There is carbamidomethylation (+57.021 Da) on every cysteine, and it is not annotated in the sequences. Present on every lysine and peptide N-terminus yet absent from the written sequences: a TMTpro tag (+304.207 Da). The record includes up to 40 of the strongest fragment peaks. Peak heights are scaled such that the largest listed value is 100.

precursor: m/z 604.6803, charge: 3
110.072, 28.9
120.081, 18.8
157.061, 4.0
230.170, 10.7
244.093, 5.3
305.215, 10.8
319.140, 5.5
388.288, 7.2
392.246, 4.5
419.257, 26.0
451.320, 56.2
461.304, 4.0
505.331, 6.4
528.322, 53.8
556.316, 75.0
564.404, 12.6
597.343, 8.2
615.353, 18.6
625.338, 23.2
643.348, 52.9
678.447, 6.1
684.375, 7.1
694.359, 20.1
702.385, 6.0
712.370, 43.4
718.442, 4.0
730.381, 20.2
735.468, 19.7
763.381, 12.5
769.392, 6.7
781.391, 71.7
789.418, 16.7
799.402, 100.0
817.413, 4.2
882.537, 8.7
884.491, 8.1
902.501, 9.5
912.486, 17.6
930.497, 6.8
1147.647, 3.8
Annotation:
451.32: y1
564.40: y2
678.45: y3
735.47: y4
882.54: y5
419.26: b2
556.32: b3
643.35: b4
730.38: b5
817.41: b6
930.50: b7
718.44: y4-NH3
625.34: b4-H2O
712.37: b5-H2O
799.40: b6-H2O
912.49: b7-H2O
528.32: a3
615.35: a4
702.39: a5
789.42: a6
902.50: a7
319.14: internal FGN
110.07: immonium H
120.08: immonium F
305.22: intact tag
Proposed sequence: GGHSSSLFGNIK
Confidence: 99%
Formula: C68[13C]14H132N18[15N]4O23 | Error: +0.2 ppm | Bond coverage: 10 of 11 | Source protein: Mannosyl-oligosaccharide 1,2-alpha-mannosidase IA (MAN1A1, P33908) | Position in protein: 226-237 | Taxon: Homo sapiens | Stretches of unproven order: G1-G2

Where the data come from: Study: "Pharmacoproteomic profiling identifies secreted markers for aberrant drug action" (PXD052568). Source organism: Homo sapiens. Secretome or cell samples prepared by SP3 with trypsin/LysC digestion, TMT or TMTpro labelling, and high-pH reversed-phase fractionation. Nano-LC C18 (50 cm) separation, data-dependent HCD on Q Exactive or Orbitrap Fusion Lumos. Proteins were cut into peptides with trypsin.